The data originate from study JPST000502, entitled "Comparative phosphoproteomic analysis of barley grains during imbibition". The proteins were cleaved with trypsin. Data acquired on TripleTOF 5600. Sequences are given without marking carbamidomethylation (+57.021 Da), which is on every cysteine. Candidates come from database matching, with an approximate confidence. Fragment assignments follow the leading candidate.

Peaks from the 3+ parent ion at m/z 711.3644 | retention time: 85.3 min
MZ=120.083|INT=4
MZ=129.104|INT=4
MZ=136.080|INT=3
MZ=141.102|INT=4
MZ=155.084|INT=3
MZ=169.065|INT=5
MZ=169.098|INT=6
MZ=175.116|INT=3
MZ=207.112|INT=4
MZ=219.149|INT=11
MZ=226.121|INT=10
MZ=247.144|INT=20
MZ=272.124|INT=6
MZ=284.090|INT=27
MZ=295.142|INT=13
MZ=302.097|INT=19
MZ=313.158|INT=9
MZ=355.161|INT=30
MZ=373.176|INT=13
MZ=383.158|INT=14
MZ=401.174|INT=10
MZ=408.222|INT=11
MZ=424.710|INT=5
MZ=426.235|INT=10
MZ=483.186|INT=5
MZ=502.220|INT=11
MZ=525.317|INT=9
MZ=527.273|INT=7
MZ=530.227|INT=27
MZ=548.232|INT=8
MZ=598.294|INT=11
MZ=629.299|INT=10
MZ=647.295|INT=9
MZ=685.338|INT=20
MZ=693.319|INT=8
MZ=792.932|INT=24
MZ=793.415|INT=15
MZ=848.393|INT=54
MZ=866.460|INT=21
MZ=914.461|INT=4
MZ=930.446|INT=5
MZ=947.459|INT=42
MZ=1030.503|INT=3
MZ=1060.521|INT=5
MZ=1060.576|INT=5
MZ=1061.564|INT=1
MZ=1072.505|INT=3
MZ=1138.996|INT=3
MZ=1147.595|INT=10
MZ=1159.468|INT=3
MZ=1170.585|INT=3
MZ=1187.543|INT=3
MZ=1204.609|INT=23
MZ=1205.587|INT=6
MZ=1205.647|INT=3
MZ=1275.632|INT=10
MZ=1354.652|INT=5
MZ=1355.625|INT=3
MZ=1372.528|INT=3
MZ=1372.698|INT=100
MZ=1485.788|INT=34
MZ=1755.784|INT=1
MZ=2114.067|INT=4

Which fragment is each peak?
y1 175.116, y4 527.273, y5 598.294, y6 685.338, y7 848.393, y7(2+) 424.710, y8 947.459, y10 1147.595, y11 1204.609, y12 1275.632, y13 1372.698, y14 1485.788, y15(2+) 792.932, y16(2+) 866.460, b3 302.097, b4 401.174, b5 548.232, b6 647.295, y8-NH3 930.446, b3-H2O 284.090, b4-H2O 383.158, b5-H2O 530.227, b6-H2O 629.299, int(PA-CO) 141.102, int(PA) 169.098, int(VF-CO) 219.149, int(VF) 247.144, int(GDV) 272.124, int(PAGSI) 426.235, immonium F 120.083

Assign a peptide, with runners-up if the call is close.
EGDVFVIPAGSIVYSANTHR
Est. probability: 99%
Could also be: n/a

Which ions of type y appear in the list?
y1, y4, y5, y6, y7, y8, y10, y11, y12, y13, y14, y15 and y16.

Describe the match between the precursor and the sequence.
Calculated m/z 711.3639 implies an error of +0.7 ppm.